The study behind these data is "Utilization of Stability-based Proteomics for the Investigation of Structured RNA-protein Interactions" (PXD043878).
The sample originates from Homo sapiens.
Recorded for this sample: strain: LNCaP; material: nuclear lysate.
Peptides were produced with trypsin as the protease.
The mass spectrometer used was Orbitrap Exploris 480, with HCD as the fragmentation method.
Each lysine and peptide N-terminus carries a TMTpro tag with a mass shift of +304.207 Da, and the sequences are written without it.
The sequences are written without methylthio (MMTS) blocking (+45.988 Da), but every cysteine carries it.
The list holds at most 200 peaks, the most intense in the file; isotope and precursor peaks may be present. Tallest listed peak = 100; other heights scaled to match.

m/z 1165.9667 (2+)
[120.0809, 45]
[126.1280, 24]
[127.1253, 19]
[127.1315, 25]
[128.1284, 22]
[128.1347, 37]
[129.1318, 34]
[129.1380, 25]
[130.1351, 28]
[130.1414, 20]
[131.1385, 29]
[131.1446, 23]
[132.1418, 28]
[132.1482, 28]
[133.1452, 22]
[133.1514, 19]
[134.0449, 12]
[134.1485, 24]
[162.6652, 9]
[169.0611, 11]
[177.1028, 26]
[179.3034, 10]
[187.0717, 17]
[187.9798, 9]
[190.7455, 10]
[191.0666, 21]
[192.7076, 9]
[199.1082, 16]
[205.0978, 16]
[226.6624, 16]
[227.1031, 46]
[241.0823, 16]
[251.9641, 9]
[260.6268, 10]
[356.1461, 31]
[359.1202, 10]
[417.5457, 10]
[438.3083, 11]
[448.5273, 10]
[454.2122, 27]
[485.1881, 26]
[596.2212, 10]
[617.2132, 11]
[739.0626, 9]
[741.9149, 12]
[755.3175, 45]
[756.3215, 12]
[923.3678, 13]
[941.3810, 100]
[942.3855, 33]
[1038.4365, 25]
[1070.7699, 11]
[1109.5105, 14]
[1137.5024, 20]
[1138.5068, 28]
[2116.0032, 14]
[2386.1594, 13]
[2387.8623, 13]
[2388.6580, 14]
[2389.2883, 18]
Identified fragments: 191.0666 y2 | 454.2122 b1 | 755.3175 b3 | 941.3810 b5 | 1038.4365 b6 | 1137.5024 b7 | 359.1202 y4-H2O | 923.3678 b5-H2O | 1109.5105 a7 | 356.1461 internal PEE | 485.1881 internal PEEE | 120.0809 immonium F | 126.1280 tag reporter | 127.1253 tag reporter | 127.1315 tag reporter | 128.1284 tag reporter | 128.1347 tag reporter | 129.1318 tag reporter | 129.1380 tag reporter | 130.1351 tag reporter | 130.1414 tag reporter | 131.1385 tag reporter | 131.1446 tag reporter | 132.1418 tag reporter | 132.1482 tag reporter | 133.1452 tag reporter | 133.1514 tag reporter | 134.1485 tag reporter | 756.3215 b3 M+1 | 942.3855 b5 M+1
Peptide call: CWDADPVPEEEEGFEGGD
Confidence: 0.90
Competing matches: none found
Mods: only the fixed ones; Precursor mass error: -5.5 ppm; Matched intensity: 66%; Protein match: Drebrin (DBN1, Q16643); Position in protein: 632-649; Precursor neutral mass: 2329.919 Da; Residues whose order the peaks leave open: W2-D3, A4-D5, P8-G16, G17-D18